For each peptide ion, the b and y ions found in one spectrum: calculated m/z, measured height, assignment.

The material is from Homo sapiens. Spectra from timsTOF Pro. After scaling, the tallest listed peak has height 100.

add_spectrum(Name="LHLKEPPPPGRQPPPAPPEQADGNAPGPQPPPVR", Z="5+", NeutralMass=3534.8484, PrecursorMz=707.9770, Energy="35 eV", msms=[(251.15,62,"b2"),(359.72,42,"b6++"),(364.23,51,"b3"),(371.24,61,"y3"),(468.29,32,"y4"),(472.77,64,"y9++"),(492.33,14,"b4"),(508.29,69,"y10++"),(565.35,58,"y5"),(621.37,65,"b5"),(675.89,100,"b12++"),(693.40,26,"y6"),(790.46,41,"y7"),(821.46,61,"b15++"),(847.48,37,"y8"),(856.98,64,"b16++"),(944.53,27,"y9"),(1066.60,6,"b10")])

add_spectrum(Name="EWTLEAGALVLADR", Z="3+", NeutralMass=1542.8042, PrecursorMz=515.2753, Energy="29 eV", msms=[(290.15,43,"y2"),(316.13,42,"b2"),(361.18,63,"y3"),(417.18,37,"b3"),(474.27,100,"y4"),(530.26,79,"b4"),(573.34,69,"y5"),(659.30,40,"b5"),(686.42,61,"y6"),(787.36,37,"b7"),(814.48,45,"y8")])

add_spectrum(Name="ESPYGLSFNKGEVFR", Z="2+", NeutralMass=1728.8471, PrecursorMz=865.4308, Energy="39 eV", msms=[(314.13,74,"b3"),(322.19,97,"y2"),(421.26,61,"y3"),(477.20,40,"b4"),(534.22,71,"b5"),(550.30,60,"y4"),(607.32,64,"y5"),(647.30,62,"b6"),(734.34,50,"b7"),(735.41,71,"y6"),(849.46,28,"y7"),(881.40,69,"b8"),(996.53,44,"y8"),(1083.56,100,"y9"),(1253.66,39,"y11"),(1408.67,39,"b13")])

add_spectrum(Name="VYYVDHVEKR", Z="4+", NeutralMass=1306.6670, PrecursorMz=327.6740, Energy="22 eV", msms=[(303.21,70,"y2"),(334.70,85,"y5++"),(392.21,87,"y6++"),(432.26,40,"y3"),(531.32,69,"y4"),(668.38,53,"y5"),(783.41,100,"y6")])

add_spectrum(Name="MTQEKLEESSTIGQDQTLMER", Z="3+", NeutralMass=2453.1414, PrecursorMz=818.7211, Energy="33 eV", msms=[(304.16,100,"y2"),(361.15,18,"b3"),(389.20,31,"y6++"),(435.20,22,"y3"),(446.71,44,"y7++"),(490.20,16,"b4"),(538.75,34,"b9++"),(539.25,56,"y9++"),(548.29,37,"y4"),(582.27,31,"b10++"),(595.80,41,"y10++"),(618.29,43,"b5"),(632.79,34,"b11++"),(649.33,41,"y5"),(689.33,44,"b12++"),(717.84,48,"b13++"),(731.38,4,"b6"),(733.35,37,"y13++"),(777.39,67,"y6"),(781.87,32,"b14++"),(839.39,42,"b15++"),(860.42,10,"b7"),(892.42,41,"y7"),(903.41,26,"b16++"),(953.94,35,"b17++"),(989.46,25,"b8"),(1010.48,14,"b18++"),(1020.48,16,"y8"),(1076.49,22,"b9"),(1077.50,53,"y9"),(1111.53,46,"y19++"),(1190.58,17,"y10"),(1264.57,4,"b11"),(1377.66,23,"b12")])

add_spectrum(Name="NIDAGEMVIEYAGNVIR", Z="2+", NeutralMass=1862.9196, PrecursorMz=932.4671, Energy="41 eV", msms=[(343.16,11,"b3"),(387.27,37,"y3"),(414.20,46,"b4"),(471.22,24,"b5"),(501.31,20,"y4"),(558.34,14,"y5"),(600.26,44,"b6"),(629.37,65,"y6"),(731.30,44,"b7"),(792.44,100,"y7"),(830.37,8,"b8"),(921.48,33,"y8"),(943.46,39,"b9"),(1034.56,17,"y9"),(1072.50,14,"b10"),(1133.63,21,"y10"),(1264.67,14,"y11"),(1521.77,6,"y14")])

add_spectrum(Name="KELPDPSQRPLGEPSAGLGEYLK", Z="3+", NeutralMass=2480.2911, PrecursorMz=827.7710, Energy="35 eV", msms=[(552.30,77,"y4"),(583.31,71,"b5"),(715.88,100,"y14++"),(1030.03,75,"b20++"),(1034.55,26,"y10"),(1177.11,55,"y22++")])

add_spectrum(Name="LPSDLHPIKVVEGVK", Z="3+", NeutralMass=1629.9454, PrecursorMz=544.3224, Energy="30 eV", msms=[(246.18,11,"y2"),(303.20,10,"y3"),(315.69,17,"y6++"),(380.70,18,"b7++"),(413.20,9,"b4"),(432.25,11,"y4"),(436.28,12,"y8++"),(484.81,26,"y9++"),(501.29,14,"b9++"),(526.29,24,"b5"),(531.31,37,"y5"),(550.83,8,"b10++"),(553.34,30,"y10++"),(600.36,5,"b11++"),(609.88,33,"y11++"),(630.38,54,"y6"),(663.35,18,"b6"),(664.88,15,"b12++"),(667.40,43,"y12++"),(710.91,67,"y13++"),(758.48,29,"y7"),(759.44,100,"y14++"),(760.40,11,"b7"),(871.56,11,"y8"),(873.48,6,"b8"),(968.61,91,"y9"),(1100.65,7,"b10"),(1105.67,9,"y10")])

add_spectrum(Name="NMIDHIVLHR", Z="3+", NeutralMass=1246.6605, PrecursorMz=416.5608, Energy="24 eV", msms=[(246.09,62,"b2"),(425.26,41,"y3"),(445.25,59,"y7++"),(524.33,100,"y4"),(567.32,47,"y9++"),(637.41,38,"y5"),(724.34,17,"b6"),(889.50,27,"y7")])

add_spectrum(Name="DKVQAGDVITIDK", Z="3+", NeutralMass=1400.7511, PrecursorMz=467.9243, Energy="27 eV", msms=[(238.64,10,"y4++"),(244.13,6,"b2"),(262.14,37,"y2"),(295.18,15,"y5++"),(343.20,24,"b3"),(344.72,5,"y6++"),(375.22,33,"y3"),(466.26,8,"y9++"),(471.26,21,"b4"),(476.27,100,"y4"),(514.27,6,"b10++"),(542.29,17,"b5"),(589.36,67,"y5"),(599.31,15,"b6"),(628.33,9,"b12++"),(688.42,13,"y6"),(714.34,49,"b7"),(803.45,17,"y7"),(813.41,11,"b8"),(860.47,11,"y8"),(926.49,5,"b9"),(931.51,10,"y9")])

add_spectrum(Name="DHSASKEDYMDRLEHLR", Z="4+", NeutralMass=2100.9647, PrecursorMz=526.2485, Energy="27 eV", msms=[(253.09,34,"b2"),(288.20,44,"y2"),(340.13,50,"b3"),(378.17,60,"b7++"),(411.16,73,"b4"),(412.25,47,"y6++"),(425.26,58,"y3"),(435.68,67,"b8++"),(469.76,62,"y7++"),(498.19,71,"b5"),(535.28,100,"y8++"),(554.30,24,"y4"),(616.81,76,"y9++"),(667.39,49,"y5"),(674.33,69,"y10++"),(738.85,72,"y11++"),(755.33,22,"b7"),(802.90,56,"y12++"),(823.49,31,"y6"),(870.36,37,"b8"),(881.93,50,"y14++")])

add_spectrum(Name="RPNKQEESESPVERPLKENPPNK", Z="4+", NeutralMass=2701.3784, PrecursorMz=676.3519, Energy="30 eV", msms=[(261.16,100,"y2"),(377.20,90,"b6++"),(455.26,74,"y4"),(496.30,52,"b4"),(593.28,58,"b10++"),(624.36,36,"b5"),(759.43,45,"y13++"),(802.94,49,"y14++"),(867.46,66,"y15++")])

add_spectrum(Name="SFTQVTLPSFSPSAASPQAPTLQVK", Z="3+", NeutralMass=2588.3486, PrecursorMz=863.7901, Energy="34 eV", msms=[(235.11,63,"b2"),(336.16,48,"b3"),(464.21,18,"b4"),(491.29,58,"y9++"),(534.81,30,"y10++"),(563.28,24,"b5"),(570.32,31,"y11++"),(588.37,41,"y5"),(664.33,40,"b6"),(685.42,43,"y6"),(697.89,45,"y14++"),(741.40,39,"y15++"),(756.46,16,"y7"),(777.41,58,"b7"),(858.45,36,"y17++"),(884.52,40,"y8"),(906.98,100,"y18++"),(963.52,39,"y19++"),(981.57,47,"y9"),(1014.04,58,"y20++"),(1068.60,31,"y10"),(1379.68,29,"b13"),(1394.76,41,"y14"),(1481.80,28,"y15")])

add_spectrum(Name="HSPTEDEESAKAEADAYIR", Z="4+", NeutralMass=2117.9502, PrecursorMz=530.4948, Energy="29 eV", msms=[(225.10,41,"b2"),(288.20,5,"y2"),(423.20,62,"b4"),(451.27,66,"y3"),(518.77,90,"y9++"),(522.30,71,"y4"),(552.24,95,"b5"),(597.81,100,"y11++"),(637.33,36,"y5"),(662.33,83,"y12++"),(667.27,47,"b6"),(708.37,78,"y6"),(726.85,43,"y13++"),(784.37,49,"y14++"),(796.31,31,"b7"),(834.85,34,"b16++"),(837.41,27,"y7"),(908.45,38,"y8"),(925.35,29,"b8"),(1012.39,29,"b9"),(1036.54,32,"y9"),(1107.58,43,"y10")])